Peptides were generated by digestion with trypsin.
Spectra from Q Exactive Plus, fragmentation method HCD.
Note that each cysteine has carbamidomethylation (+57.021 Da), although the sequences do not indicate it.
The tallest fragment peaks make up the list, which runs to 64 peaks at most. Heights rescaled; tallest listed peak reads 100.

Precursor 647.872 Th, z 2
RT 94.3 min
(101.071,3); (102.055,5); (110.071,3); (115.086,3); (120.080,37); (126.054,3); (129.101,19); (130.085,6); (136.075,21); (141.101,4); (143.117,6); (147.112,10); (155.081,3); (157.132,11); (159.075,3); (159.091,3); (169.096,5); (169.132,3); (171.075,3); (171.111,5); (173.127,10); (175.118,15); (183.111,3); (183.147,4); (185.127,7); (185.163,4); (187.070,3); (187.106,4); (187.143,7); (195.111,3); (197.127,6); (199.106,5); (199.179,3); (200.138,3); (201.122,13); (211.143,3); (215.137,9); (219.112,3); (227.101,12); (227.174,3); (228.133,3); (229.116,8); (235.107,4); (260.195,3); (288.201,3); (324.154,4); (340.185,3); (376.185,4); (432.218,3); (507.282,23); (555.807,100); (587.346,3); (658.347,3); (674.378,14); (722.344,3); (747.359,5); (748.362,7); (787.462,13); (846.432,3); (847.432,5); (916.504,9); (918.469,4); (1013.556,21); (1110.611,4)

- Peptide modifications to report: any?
  Yes. What should be reported: deamidation on Q5.

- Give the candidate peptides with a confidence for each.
  LAPPQ[Deamidated]ISAEVLR (secure)

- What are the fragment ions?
  102.055 [E immonium], 141.101 [AP-CO internal], 157.132 [a2+], 159.075 [SA internal], 169.096 [AP internal], 173.127 [IS-CO internal], 175.118 [y1+], 183.111 [IS-H2O internal], 185.127 [b2+], 195.111 [PP internal], 199.106 [PQ[Deamidated]-CO internal], 201.122 [IS internal], 227.101 [PQ[Deamidated] internal], 229.116 [EV internal], 288.201 [y2+], 324.154 [PPQ[Deamidated] internal], 340.185 [PQ[Deamidated]I internal], 507.282 [y9++], 555.807 [y10++], 587.346 [y5+], 674.378 [y6+], 787.462 [y7+], 916.504 [y8+], 1013.556 [y9+], 1110.611 [y10+]

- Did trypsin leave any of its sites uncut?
  It has none.

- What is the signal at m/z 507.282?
  You are looking at y9++ at m/z 507.282, which corresponds to the last 9 residues (PQISAEVLR), charge 2+.